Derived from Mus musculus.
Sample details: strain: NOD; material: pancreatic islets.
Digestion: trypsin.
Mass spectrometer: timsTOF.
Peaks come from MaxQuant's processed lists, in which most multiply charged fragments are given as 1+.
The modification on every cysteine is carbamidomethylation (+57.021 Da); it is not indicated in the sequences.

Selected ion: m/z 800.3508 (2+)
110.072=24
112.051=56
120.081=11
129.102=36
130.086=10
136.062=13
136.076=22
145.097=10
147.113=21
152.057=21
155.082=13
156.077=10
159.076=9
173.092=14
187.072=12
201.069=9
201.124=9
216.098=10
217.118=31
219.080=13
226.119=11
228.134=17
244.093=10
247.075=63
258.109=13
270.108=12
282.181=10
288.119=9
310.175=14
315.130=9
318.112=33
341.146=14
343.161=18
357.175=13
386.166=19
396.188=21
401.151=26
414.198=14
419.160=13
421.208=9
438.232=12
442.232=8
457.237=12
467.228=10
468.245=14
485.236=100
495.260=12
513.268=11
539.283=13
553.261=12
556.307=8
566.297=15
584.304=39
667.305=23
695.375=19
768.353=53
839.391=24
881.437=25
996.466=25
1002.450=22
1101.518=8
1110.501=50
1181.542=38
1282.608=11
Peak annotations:
* 129.10 = y1-H2O
* 130.09 = y1-NH3
* 136.08 = imm(Y)
* 147.11 = y1
* 219.08 = a2
* 247.08 = b2
* 270.11 = internal DAT-H2O
* 288.12 = internal DAT
* 310.18 = y2
* 318.11 = b3
* 343.16 = internal NDI
* 401.15 = b4-H2O
* 414.20 = internal ANDI
* 419.16 = b4
* 421.21 = y3-NH3
* 438.23 = y3
* 553.26 = y4
* 667.31 = y5
* 768.35 = y6
* 881.44 = y7
* 996.47 = y8
* 1110.50 = y9
* 1181.54 = y10
Hits:
  MDATANDITNDQYK, probability 99%
Mods: none | Explained intensity: 44% | Bonds covered: 12 of 13 | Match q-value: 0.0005 | Protein's organism: Mus musculus | Measured neutral mass: 1598.687 Da | Order taken from the database: M1-D2